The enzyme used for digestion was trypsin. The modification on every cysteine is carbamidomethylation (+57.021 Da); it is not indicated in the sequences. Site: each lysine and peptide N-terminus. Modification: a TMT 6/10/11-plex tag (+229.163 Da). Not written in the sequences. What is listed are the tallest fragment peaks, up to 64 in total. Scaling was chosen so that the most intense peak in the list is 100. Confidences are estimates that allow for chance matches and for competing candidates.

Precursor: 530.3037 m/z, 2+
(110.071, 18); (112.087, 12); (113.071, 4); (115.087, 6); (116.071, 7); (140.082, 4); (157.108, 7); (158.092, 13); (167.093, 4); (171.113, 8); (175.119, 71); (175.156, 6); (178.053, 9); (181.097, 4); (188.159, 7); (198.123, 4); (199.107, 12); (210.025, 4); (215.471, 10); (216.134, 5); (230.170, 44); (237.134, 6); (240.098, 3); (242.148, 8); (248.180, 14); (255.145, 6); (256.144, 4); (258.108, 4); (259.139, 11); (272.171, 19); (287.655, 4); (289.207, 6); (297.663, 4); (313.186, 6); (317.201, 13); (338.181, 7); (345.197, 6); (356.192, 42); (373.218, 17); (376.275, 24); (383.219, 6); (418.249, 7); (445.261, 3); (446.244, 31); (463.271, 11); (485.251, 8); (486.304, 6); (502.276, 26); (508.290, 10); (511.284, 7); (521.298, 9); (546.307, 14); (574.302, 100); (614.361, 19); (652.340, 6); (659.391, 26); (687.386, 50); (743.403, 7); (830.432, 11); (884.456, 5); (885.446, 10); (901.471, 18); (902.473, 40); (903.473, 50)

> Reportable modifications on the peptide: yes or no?
No modification to report.

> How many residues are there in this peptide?
Peptide length = 7 residues.

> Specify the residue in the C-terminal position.
Arginine (R)

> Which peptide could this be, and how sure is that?
#1 SEQLPTR [firm, 99%]

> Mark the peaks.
[(112.087, "immonium R-NH3"), (157.108, "y1-H2O+"), (158.092, "y1-NH3+"), (171.113, "int(PT-CO)"), (175.119, "y1+"), (181.097, "int(PT-H2O)"), (199.107, "int(PT)"), (230.170, "cleaved tag"), (240.098, "int(EQ-H2O)"), (242.148, "int(QL)"), (258.108, "int(EQ)"), (259.139, "y2-NH3+"), (289.207, "a1+"), (317.201, "b1+"), (356.192, "y3-NH3+"), (373.218, "y3+"), (418.249, "a2+"), (446.244, "b2+"), (486.304, "y4+"), (521.298, "p-H2O++"), (546.307, "a3+"), (574.302, "b3+"), (614.361, "y5+"), (659.391, "a4+"), (687.386, "b4+"), (743.403, "y6+")]

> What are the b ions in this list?
b1, b2, b3 and b4.

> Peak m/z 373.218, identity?
Ion: y3+. m/z: 373.218. Corresponds to the last 3 residues (PTR), charge 1+.

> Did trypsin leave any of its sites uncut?
Zero.